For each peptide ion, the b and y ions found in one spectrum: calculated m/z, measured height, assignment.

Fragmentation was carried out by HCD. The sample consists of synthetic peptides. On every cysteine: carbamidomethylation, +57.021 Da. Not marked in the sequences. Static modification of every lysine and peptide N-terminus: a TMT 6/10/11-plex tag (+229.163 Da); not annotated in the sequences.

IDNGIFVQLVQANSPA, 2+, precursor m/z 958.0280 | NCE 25
<pre>
m/z 187.108 intensiteit 100 <y2>;
m/z 274.140 intensiteit 32 <y3>;
m/z 388.183 intensiteit 6 <y4>;
m/z 458.281 intensiteit 9 <b2>;
m/z 459.220 intensiteit 5 <y5>;
m/z 587.278 intensiteit 18 <y6>;
m/z 742.430 intensiteit 25 <b5>;
m/z 889.498 intensiteit 22 <b6>;
m/z 988.567 intensiteit 35 <b7>;
m/z 1116.625 intensiteit 27 <b8>;
m/z 1229.709 intensiteit 37 <b9>;
m/z 1328.778 intensiteit 61 <b10>;
m/z 1456.836 intensiteit 27 <b11>;
m/z 1641.916 intensiteit 10 <b13>;
m/z 1728.948 intensiteit 8 <b14>
</pre>

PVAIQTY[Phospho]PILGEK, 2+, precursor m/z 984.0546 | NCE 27
<pre>
m/z 376.276 intensiteit 58 <y1>;
m/z 426.291 intensiteit 53 <b2>;
m/z 497.328 intensiteit 73 <b3>;
m/z 505.318 intensiteit 11 <y2>;
m/z 562.340 intensiteit 62 <y3>;
m/z 610.413 intensiteit 100 <b4>;
m/z 675.424 intensiteit 15 <y4>;
m/z 738.471 intensiteit 43 <b5>;
m/z 839.519 intensiteit 27 <b6>;
m/z 885.561 intensiteit 53 <y6>;
m/z 1082.548 intensiteit 28 <b7>;
m/z 1128.590 intensiteit 18 <y7>;
m/z 1229.638 intensiteit 33 <y8>;
m/z 1292.685 intensiteit 18 <b9>;
m/z 1405.769 intensiteit 27 <b10>;
m/z 1541.818 intensiteit 17 <y11>;
m/z 1591.833 intensiteit 17 <b12>
</pre>

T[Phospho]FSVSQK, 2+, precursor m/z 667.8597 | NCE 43
<pre>
m/z 376.276 intensiteit 100 <y1>;
m/z 411.184 intensiteit 17 <b1>;
m/z 504.334 intensiteit 36 <y2>;
m/z 558.253 intensiteit 2 <b2>;
m/z 591.366 intensiteit 84 <y3>;
m/z 690.435 intensiteit 19 <y4>;
m/z 777.467 intensiteit 26 <y5>;
m/z 924.535 intensiteit 19 <y6>
</pre>

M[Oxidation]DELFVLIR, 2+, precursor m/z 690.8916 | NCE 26
<pre>
m/z 175.119 intensiteit 100 <y1>;
m/z 377.206 intensiteit 16 <b1>;
m/z 401.287 intensiteit 6 <y3>;
m/z 492.233 intensiteit 63 <b2>;
m/z 500.355 intensiteit 9 <y4>;
m/z 621.275 intensiteit 23 <b3>;
m/z 647.424 intensiteit 7 <y5>;
m/z 734.359 intensiteit 17 <b4>;
m/z 760.508 intensiteit 32 <y6>;
m/z 881.428 intensiteit 27 <b5>;
m/z 889.551 intensiteit 77 <y7>;
m/z 980.496 intensiteit 43 <b6>;
m/z 1004.578 intensiteit 30 <y8>;
m/z 1093.580 intensiteit 43 <b7>;
m/z 1206.664 intensiteit 48 <b8>
</pre>

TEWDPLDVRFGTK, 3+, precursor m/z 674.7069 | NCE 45
<pre>
m/z 331.218 intensiteit 27 <b1>;
m/z 376.276 intensiteit 22 <y1>;
m/z 419.261 intensiteit 6 <y5^2>;
m/z 460.260 intensiteit 58 <b2>;
m/z 468.795 intensiteit 97 <y6^2>;
m/z 477.323 intensiteit 11 <y2>;
m/z 526.309 intensiteit 5 <y7^2>;
m/z 534.345 intensiteit 35 <y3>;
m/z 631.377 intensiteit 28 <y9^2>;
m/z 646.340 intensiteit 16 <b3>;
m/z 671.354 intensiteit 1 <b9^2>;
m/z 681.413 intensiteit 43 <y4>;
m/z 761.367 intensiteit 100 <b4>;
m/z 858.419 intensiteit 4 <b5>;
m/z 936.583 intensiteit 7 <y6>;
m/z 971.504 intensiteit 3 <b6>;
m/z 1051.610 intensiteit 1 <y7>;
m/z 1086.531 intensiteit 12 <b7>;
m/z 1261.747 intensiteit 4 <y9>
</pre>

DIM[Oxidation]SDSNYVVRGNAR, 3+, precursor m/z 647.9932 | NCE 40
<pre>
m/z 175.119 intensiteit 38 <y1>;
m/z 246.156 intensiteit 4 <y2>;
m/z 287.164 intensiteit 1 <y5^2>;
m/z 336.699 intensiteit 2 <y6^2>;
m/z 345.197 intensiteit 48 <b1>;
m/z 360.199 intensiteit 2 <y3>;
m/z 386.233 intensiteit 3 <y7^2>;
m/z 417.220 intensiteit 29 <y4>;
m/z 458.281 intensiteit 28 <b2>;
m/z 467.764 intensiteit 5 <y8^2>;
m/z 524.786 intensiteit 10 <y9^2>;
m/z 568.302 intensiteit 100 <y10^2>;
m/z 573.322 intensiteit 2 <y5>;
m/z 605.317 intensiteit 8 <b3>;
m/z 625.815 intensiteit 18 <y11^2>;
m/z 669.331 intensiteit 11 <y12^2>;
m/z 672.390 intensiteit 3 <y6>;
m/z 692.349 intensiteit 2 <b4>;
m/z 771.458 intensiteit 2 <y7>;
m/z 799.391 intensiteit 1 <y14^2>;
m/z 807.376 intensiteit 6 <b5>;
m/z 894.408 intensiteit 3 <b6>;
m/z 934.522 intensiteit 2 <y8>;
m/z 1008.451 intensiteit 5 <b7>;
m/z 1135.597 intensiteit 2 <y10>;
m/z 1171.514 intensiteit 1 <b8>;
m/z 1250.624 intensiteit 1 <y11>;
m/z 1337.656 intensiteit 1 <y12>
</pre>

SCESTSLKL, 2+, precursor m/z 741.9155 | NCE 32
<pre>
m/z 317.202 intensiteit 22 <b1>;
m/z 477.233 intensiteit 16 <b2>;
m/z 489.360 intensiteit 26 <y2>;
m/z 602.444 intensiteit 7 <y3>;
m/z 606.275 intensiteit 27 <b3>;
m/z 676.368 intensiteit 100 <b8^2>;
m/z 689.476 intensiteit 14 <y4>;
m/z 693.307 intensiteit 11 <b4>;
m/z 790.524 intensiteit 13 <y5>;
m/z 794.355 intensiteit 15 <b5>;
m/z 877.556 intensiteit 23 <y6>;
m/z 881.387 intensiteit 13 <b6>;
m/z 994.471 intensiteit 11 <b7>;
m/z 1006.598 intensiteit 7 <y7>;
m/z 1166.629 intensiteit 11 <y8>
</pre>